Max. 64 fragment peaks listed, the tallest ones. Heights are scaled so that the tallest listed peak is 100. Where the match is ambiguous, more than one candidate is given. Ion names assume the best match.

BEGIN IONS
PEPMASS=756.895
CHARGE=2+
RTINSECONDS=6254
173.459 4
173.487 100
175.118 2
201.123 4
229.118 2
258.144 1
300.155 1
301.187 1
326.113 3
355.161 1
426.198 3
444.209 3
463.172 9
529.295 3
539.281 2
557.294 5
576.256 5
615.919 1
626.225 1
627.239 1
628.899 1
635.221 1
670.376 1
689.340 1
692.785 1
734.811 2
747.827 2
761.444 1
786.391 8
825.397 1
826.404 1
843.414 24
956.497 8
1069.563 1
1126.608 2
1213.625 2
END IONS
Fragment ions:
m/z 175.118: y1
m/z 201.123: a2
m/z 229.118: b2
m/z 258.144: internal SGL
m/z 300.155: b3
m/z 326.113: y2
m/z 426.198: b5-18
m/z 444.209: b5
m/z 463.172: y3
m/z 529.295: a6
m/z 539.281: b6-18
m/z 557.294: b6
m/z 576.256: y4
m/z 670.376: b7
m/z 689.340: y5
m/z 786.391: y6
m/z 843.414: y7
m/z 956.497: y8
m/z 1126.608: y10
m/z 1213.625: y11
Candidate: DIASGLIGPLIHC(+47.98)R (0.90)
Monoisotopic mass: 1511.7766 Da; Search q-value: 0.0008; Neutral mass: 1511.775 Da; Residues the ladder does not order: D1-I2

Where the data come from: Organism: Sus scrofa. Sample details: material: small intestinal submucosa; treatment: decellularized (commercial). Proteins were cut into peptides with trypsin. Measured on Orbitrap Fusion.